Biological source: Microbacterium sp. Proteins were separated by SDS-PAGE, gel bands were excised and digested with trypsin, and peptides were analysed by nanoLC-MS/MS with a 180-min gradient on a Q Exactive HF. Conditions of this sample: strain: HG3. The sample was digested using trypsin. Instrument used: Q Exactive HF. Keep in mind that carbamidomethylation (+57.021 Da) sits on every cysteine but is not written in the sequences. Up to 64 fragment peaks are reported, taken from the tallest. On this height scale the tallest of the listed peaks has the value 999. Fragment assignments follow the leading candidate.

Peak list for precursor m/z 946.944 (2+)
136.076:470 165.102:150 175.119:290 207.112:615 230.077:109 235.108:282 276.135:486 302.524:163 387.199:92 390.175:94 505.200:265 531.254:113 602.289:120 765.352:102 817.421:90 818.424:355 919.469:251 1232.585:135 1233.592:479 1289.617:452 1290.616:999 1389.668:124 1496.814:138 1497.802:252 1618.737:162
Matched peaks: {"276.135": "b2", "136.076": "imm(Y)", "1289.617": "y13", "175.119": "y1", "505.200": "b4", "1232.585": "y12", "602.289": "y6", "531.254": "y5", "765.352": "y7", "390.175": "b3", "387.199": "y3"}
Rank 1: FQNDVGPEGAIYAGSPDR 0.99
PTMs: none
Chemical formula: C82H121N23O29
Monoisotopic mass: 1891.8701 Da
Cleavages seen: 10 of 17
Precursor neutral mass: 1891.873 Da
Stretches of unproven order: F1-Q2, P7-I11, G14-S15, P16-D17